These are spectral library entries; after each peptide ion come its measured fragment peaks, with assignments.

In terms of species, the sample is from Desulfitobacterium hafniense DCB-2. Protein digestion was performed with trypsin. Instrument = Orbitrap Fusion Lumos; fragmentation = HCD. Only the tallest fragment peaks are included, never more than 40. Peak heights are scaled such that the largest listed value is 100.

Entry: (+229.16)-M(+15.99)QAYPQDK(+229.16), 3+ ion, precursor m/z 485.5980
110.072	11	?
115.087	11	?
136.076	87	immonium Y
166.054	8	?
185.093	6	?
198.125	7	int PQ-CO
226.120	12	int PQ
230.171	47	cleaved tag
239.140	12	?
253.137	16	?
288.656	7	?
301.181	6	y3-H2O++
313.209	8	?
330.236	7	?
350.200	11	y4-NH3++
358.231	5	?
358.713	18	y4++
376.278	75	y1+
377.208	29	b1+
388.728	8	?
394.235	47	?
413.274	9	?
441.269	41	b2-CH4SO+
477.272	10	a2+
489.363	7	?
491.306	61	y2+
505.267	100	b2+
512.306	54	b3-CH4SO+
548.310	19	a3+
576.305	72	b3+
602.339	29	y3-NH3+
619.365	47	y3+
638.386	7	?
639.389	8	?
647.376	24	?
675.371	19	b4-CH4SO+
681.381	7	?
711.374	10	a4+
716.418	66	y4+
739.369	17	b4+
Posterior probability: 0.99

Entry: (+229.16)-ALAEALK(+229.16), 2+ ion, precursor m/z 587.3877
120.082	3	?
173.151	4	?
175.157	3	?
176.160	6	?
178.248	6	?
178.255	15	?
185.129	4	int LA
186.154	4	?
188.161	9	?
201.088	4	int AE
230.171	100	cleaved tag
230.177	6	?
272.126	5	int AEA
273.214	35	a1+
301.209	64	b1+
376.278	42	y1+
385.210	3	int LAEA
386.299	18	a2+
414.294	45	b2+
457.337	6	a3+
485.331	29	b3+
489.363	28	y2+
560.400	36	y3+
578.381	5	precursor-H2O++
614.375	58	b4+
657.417	6	a5+
685.412	48	b5+
689.444	22	y4+
760.481	37	y5+
770.501	3	a6+
798.497	20	b6+
816.507	7	?
873.565	37	y6+
944.603	22	?
997.636	3	?
998.623	5	?
1001.629	4	?
1015.642	63	?
1016.640	68	?
1018.650	35	?
Posterior probability: 0.99

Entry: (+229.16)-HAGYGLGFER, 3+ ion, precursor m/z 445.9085
116.072	5	?
119.050	4	?
120.082	20	immonium F
136.077	100	immonium Y
143.119	17	?
154.063	4	?
158.094	8	y1-NH3+
170.123	29	?
173.152	5	?
175.121	40	y1+
176.162	5	?
177.104	29	?
184.120	25	b1++
193.099	13	?
219.639	16	b2++
226.121	7	y3++
230.173	36	cleaved tag
248.151	38	b3++
249.126	5	?
252.101	4	?
269.128	10	?
287.138	9	y2-NH3+
304.165	11	y2+
315.686	29	?
339.239	18	a1+
358.195	10	b5++
367.234	92	b1+
410.277	4	a2+
434.209	4	y3-NH3+
438.272	24	b2+
451.236	8	y3+
491.231	6	y4-NH3+
495.294	60	b3+
508.258	64	y4+
621.343	11	y5+
630.364	10	a4+
658.360	9	b4+
678.365	29	y6+
715.382	15	b5+
841.430	4	y7+
Posterior probability: 0.99

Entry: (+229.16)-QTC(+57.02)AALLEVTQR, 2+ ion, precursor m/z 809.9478
116.071	7	?
158.093	8	y1-NH3+
175.120	28	y1+
178.249	13	?
178.255	35	?
186.154	7	?
188.161	14	?
230.172	100	cleaved tag
230.179	9	?
247.198	9	?
286.153	10	y2-NH3+
303.113	7	int C(+57.02)AA
303.180	7	y2+
330.236	21	a1+
333.125	8	int TC(+57.02)A
345.679	8	?
358.231	20	b1+
376.278	9	?
404.163	11	int TC(+57.02)AA
459.283	9	b2+
503.297	15	y4+
619.309	14	b3+
690.349	20	b4+
733.391	9	a5+
745.428	7	y6+
745.888	7	?
761.386	50	b5+
846.478	14	a6+
858.509	8	y7+
874.471	41	b6+
929.549	8	y8+
987.555	20	b7+
1000.581	8	y9+
1116.598	16	b8+
1160.614	12	y10+
1261.663	28	y11+
1389.726	7	?
1460.763	12	?
1461.761	28	?
1463.765	25	?
Posterior probability: 0.99

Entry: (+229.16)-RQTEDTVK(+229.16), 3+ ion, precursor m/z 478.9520
102.056	9	immonium E
175.120	19	?
178.252	13	?
212.104	19	?
218.151	9	?
219.148	8	?
230.171	48	cleaved tag
243.672	9	?
344.252	9	?
358.719	23	?
366.752	13	?
369.247	9	?
372.716	13	b4++
376.278	86	y1+
394.237	24	?
430.230	100	b5++
447.315	8	?
464.276	9	?
464.611	15	?
471.748	8	b6-H2O++
472.947	8	precursor-H2O+++
473.281	11	precursor-H2O+++ isotope
475.347	43	y2+
480.753	13	b6++
497.306	18	b2-NH3+
539.294	9	?
576.395	54	y3+
598.354	16	b3-NH3+
603.340	8	?
638.861	25	?
639.360	52	?
640.864	36	?
647.395	17	?
691.422	21	y4+
727.397	10	b4-NH3+
842.424	22	b5-NH3+
859.451	24	b5+
960.499	10	b6+
1031.571	10	y7-H2O+
1120.580	8	?
Posterior probability: 0.99

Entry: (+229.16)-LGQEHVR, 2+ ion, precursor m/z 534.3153
110.072	48	immonium H
158.093	8	y1-NH3+
175.120	64	y1+
209.141	8	int HV-CO
230.172	50	cleaved tag
237.136	10	int HV
257.162	8	y2-NH3+
267.111	7	int EH
274.189	10	y2+
315.262	13	a1+
343.257	15	b1+
383.727	36	?
394.222	16	y3-NH3+
397.725	57	b5++
400.279	11	b2+
411.249	38	y3+
447.259	6	b6++
452.192	7	int GQEH
500.343	12	a3+
504.299	7	?
523.266	7	y4-NH3+
525.310	7	precursor-H2O++
525.802	26	precursor-NH3++
528.338	33	b3+
540.292	6	y4+
551.261	6	?
629.386	33	a4+
657.381	100	b4+
708.346	8	y6-NH3+
725.373	42	y6+
766.446	25	a5+
794.441	47	b5+
838.457	24	?
865.514	9	?
892.469	16	?
895.479	13	?
909.495	70	?
910.494	85	?
912.505	54	?
913.503	60	?
Posterior probability: 0.99